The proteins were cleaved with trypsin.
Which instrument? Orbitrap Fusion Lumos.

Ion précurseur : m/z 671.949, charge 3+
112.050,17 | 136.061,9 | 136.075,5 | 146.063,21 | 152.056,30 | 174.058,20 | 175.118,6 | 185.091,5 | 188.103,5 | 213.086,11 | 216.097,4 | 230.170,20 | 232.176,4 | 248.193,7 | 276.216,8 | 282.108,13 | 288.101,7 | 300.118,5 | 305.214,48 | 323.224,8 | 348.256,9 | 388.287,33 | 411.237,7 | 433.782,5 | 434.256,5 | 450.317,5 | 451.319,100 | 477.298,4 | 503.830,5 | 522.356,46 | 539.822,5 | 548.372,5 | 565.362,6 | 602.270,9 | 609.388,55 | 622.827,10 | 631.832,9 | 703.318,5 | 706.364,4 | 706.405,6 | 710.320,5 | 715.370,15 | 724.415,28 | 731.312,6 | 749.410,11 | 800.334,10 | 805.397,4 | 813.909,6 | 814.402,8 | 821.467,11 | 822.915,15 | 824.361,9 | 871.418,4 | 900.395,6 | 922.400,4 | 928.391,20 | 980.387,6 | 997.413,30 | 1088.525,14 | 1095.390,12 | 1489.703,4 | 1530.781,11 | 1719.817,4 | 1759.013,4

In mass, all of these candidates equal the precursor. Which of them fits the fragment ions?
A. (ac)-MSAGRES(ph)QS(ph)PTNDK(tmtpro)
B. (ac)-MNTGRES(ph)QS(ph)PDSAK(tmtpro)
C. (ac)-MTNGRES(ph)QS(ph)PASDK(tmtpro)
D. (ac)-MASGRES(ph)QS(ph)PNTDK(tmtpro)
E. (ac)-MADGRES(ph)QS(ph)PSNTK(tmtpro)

It's B: (ac)-MNTGRES(ph)QS(ph)PDSAK(tmtpro). A count of matched b and y ions gives 2 for A, 10 for B, 7 for C, 2 for D and 2 for E.

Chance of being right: 99%
Interpreted peaks: a1 (146.063) | b1 (174.058) | PD-CO internal (185.091) | NT-CO internal (188.103) | PD internal (213.086) | NT internal (216.097) | PDS-H2O internal (282.108) | b2 (288.101) | PDS internal (300.118) | intact tag (305.214) | y5²⁺ (411.237) | y1 (451.319) | y2 (522.356) | b5 (602.270) | y3 (609.388) | a6 (703.318) | y4-H2O (706.405) | y4 (724.415) | b6 (731.312) | b7-H3PO4 (800.334) | y5 (821.467) | b8-H3PO4 (928.391) | b9-H3PO4 (1095.390)